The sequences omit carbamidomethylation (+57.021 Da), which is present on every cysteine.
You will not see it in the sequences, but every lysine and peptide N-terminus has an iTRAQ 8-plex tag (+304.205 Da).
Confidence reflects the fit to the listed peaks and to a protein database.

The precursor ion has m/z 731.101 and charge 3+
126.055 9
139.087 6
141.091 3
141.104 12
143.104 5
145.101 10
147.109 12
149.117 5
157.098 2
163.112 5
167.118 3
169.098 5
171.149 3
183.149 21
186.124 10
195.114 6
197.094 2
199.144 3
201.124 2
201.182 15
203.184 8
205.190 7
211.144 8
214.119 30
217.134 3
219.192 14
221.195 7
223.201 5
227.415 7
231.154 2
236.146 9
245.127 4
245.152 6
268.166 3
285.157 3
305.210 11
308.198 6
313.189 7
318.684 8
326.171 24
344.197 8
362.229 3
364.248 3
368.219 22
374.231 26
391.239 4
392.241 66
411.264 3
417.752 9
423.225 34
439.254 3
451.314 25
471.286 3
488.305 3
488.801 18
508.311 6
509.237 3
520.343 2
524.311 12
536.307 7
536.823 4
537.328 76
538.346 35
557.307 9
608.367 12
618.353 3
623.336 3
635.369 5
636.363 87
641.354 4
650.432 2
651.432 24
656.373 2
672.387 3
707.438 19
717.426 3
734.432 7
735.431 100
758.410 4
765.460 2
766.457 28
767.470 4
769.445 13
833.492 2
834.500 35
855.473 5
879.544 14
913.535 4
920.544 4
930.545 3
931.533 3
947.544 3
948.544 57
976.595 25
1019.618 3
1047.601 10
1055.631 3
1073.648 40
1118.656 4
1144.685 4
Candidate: SPFVVNVAPPLDLSK (very high, 99%)
Elemental formula: C88[13C]14H167N23[15N]2O27
Calculated monoisotopic mass: 2190.2874 Da
Cleavages seen: 13 of 14
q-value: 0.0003
Measured neutral mass: 2190.281 Da
Residues the ladder does not order: P2-F3
Ions assigned: 167.12 [internal PP-CO], 169.10 [internal AP], 171.15 [internal VV-CO], 183.15 [internal PL-CO], 186.12 [internal VN-CO], 195.11 [internal PP], 199.14 [internal VV], 201.12 [internal LS], 211.14 [internal PL], 214.12 [internal VN], 217.13 [internal PF-CO], 245.13 [internal PF], 268.17 [internal VAP], 285.16 [internal NVA], 305.21 [cleaved tag], 308.20 [internal PPL], 313.19 [internal VVN], 326.17 [internal PLD], 344.20 [internal PFV], 364.25 [a1], 392.24 [b1], 423.23 [internal PPLD], 439.25 [internal PLDL], 451.31 [y1], 471.29 [b2-H2O], 488.80 [y6++], 520.34 [y2-H2O], 536.31 [internal PPLDL], 537.33 [y7++], 538.35 [y2], 557.31 [internal PFVVN], 608.37 [a3], 618.35 [b3-H2O], 623.34 [internal PPLDLS], 636.36 [b3], 651.43 [y3], 656.37 [internal PFVVNV], 707.44 [a4], 717.43 [b4-H2O], 735.43 [b4], 766.46 [y4], 834.50 [b5], 879.54 [y5], 920.54 [a6], 948.54 [b6], 976.60 [y6], 1019.62 [a7], 1047.60 [b7], 1055.63 [y7-H2O], 1073.65 [y7], 1118.66 [b8], 1144.69 [y8]

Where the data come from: The sample was obtained from Capra hircus. Experimental condition: strain: Anhui white goat; material: ovary; itraq mix: prepubertal and pubertal ovaries. The digesting enzyme was trypsin. The measurements were made on Q Exactive HF.